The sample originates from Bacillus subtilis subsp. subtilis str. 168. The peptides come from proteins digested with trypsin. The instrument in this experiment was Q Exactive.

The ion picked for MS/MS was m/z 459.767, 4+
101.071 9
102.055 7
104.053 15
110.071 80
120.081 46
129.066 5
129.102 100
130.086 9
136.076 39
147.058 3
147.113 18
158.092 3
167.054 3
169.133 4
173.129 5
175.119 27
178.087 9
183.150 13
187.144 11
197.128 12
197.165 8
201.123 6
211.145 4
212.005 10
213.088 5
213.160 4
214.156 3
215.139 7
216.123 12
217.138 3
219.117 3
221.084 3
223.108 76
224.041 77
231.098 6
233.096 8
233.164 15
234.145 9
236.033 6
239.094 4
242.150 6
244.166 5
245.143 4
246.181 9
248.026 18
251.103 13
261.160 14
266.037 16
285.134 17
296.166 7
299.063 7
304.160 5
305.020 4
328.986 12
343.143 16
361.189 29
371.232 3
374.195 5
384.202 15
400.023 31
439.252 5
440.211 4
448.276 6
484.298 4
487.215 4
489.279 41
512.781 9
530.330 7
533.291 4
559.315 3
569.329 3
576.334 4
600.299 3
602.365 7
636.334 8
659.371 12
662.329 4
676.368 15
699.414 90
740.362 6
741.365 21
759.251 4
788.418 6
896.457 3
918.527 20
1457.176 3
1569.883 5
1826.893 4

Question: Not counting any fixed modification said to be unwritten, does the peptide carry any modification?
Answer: No, none to report.

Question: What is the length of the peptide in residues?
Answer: 15 residues long.

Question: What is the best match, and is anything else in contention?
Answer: KLEQHQLFIPLKGER (0.99)

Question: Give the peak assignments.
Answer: [(101.07, "Imm-Q"), (102.06, "Imm-E"), (110.07, "Imm-H"), (120.08, "Imm-F"), (158.09, "y(1)-NH3"), (175.12, "y(1)"), (245.14, "y(4)++"), (304.16, "y(2)"), (361.19, "y(3)"), (371.23, "b(3)"), (374.20, "b(6)-NH3++"), (439.25, "b(7)++"), (489.28, "y(4)"), (512.78, "b(8)++"), (569.33, "b(9)++"), (602.37, "y(5)"), (699.41, "y(6)"), (918.53, "prec++")]

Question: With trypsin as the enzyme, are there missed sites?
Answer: 2, C-terminal to K1 and K12.

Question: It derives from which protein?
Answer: UDP-N-acetylmuramoyl-tripeptide--D-alanyl-D-alanine ligase (murF, P96613), residues 36 to 50.

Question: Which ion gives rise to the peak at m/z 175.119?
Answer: m/z 175.119 corresponds to y(1), i.e. the last residue (R), charge 1+.